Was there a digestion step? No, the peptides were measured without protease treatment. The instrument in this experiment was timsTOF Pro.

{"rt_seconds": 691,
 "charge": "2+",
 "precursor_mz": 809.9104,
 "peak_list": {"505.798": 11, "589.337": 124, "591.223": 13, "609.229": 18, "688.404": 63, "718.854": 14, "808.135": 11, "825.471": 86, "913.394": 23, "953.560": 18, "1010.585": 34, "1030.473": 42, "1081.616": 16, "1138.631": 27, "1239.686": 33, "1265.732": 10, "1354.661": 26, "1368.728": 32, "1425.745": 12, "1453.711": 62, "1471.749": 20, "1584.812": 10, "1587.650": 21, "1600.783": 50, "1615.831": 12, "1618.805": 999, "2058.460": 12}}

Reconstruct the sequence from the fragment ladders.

Taking the precursor at m/z 809.9104 with its charge of 2+, we get a neutral mass of 1617.806 Da.

For the y series, read from the C-terminus and start from water plus a proton (19.018):
y ion 589.337: +570.319 = an unassigned stretch
y ion 688.404: +99.067 = V
y ion 825.471: +137.067 = H
y ion 953.560: +128.089 = K
y ion 1010.585: +57.025 = G
y ion 1081.616: +71.031 = A
y ion 1138.631: +57.015 = G
y ion 1239.686: +101.055 = T
y ion 1368.728: +129.042 = E
y ion 1471.749: +103.021 = C
Gap from the last y ion to MH+: 147.06 = F

The b-ion series, read from the N-terminus, with a start of 1.007 (one proton):
b ion 609.229: +608.222 = an unassigned stretch
b ion 1030.473: +421.244 = an unassigned stretch
b ion 1354.661: +324.188 = an unassigned stretch
b ion 1453.711: +99.050 = V
MH+ minus water minus the last b ion: 147.09 = F

Together the steps give FCETGAGKHV<gap 324.188>VF, with each open stretch written as its mass.

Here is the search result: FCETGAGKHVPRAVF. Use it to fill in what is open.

324.188 Da is PRA, whose residues add up to 324.191.
The whole peptide comes to 1617.809 Da, against 1617.806 measured.

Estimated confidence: 99%
Ion assignments:
y9^2 505.798
y5 589.337
b6-H2O 591.223
b6 609.229
y6 688.404
b14-NH3^2 718.854
y7 825.471
b9-H2O 913.394
y8 953.560
y9 1010.585
b10 1030.473
y10 1081.616
y11 1138.631
y12 1239.686
b13 1354.661
y13 1368.728
b14 1453.711
y14 1471.749
p 1618.805